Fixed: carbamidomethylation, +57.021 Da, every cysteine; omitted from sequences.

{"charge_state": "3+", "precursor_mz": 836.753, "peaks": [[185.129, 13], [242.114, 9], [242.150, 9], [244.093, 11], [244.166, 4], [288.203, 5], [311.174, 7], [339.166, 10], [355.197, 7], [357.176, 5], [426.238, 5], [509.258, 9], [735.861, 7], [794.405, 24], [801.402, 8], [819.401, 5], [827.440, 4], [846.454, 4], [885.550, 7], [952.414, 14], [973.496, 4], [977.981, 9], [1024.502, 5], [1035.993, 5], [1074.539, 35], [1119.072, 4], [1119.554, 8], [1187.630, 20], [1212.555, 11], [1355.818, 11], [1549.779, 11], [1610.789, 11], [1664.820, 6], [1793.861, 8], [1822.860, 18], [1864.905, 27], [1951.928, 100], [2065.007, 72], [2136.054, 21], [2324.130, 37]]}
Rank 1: LASTALSAEDCSAEKKDDVASLVK (90%)
Mods: only the fixed ones; Molecular formula: C104H178N28O41S; Theoretical neutral mass: 2507.2425 Da; Explained intensity: 54%; Bond coverage: 9 of 23; From protein: Dipeptidyl peptidase 3 (dpp3, A7RZW4); Measured neutral mass: 2507.237 Da; Residues the ladder does not order: L1-A2, S3-T4, C11-K16, D17-K24
Explained peaks: 185.129 b2, 244.166 a3, 355.197 b4-H2O, 426.238 b5-H2O, 846.454 y8, 1024.502 y19-NH3 2+, 1549.779 y14, 1664.820 y15, 1793.861 y16, 1864.905 y17, 1951.928 y18, 2065.007 y19, 2136.054 y20, 2324.130 y22

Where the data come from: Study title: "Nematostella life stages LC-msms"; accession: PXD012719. Material from Nematostella vectensis was analysed. The sample was digested using trypsin. Source instrument: Q Exactive. Charge deconvolution was applied to those fragments whose charge was readable.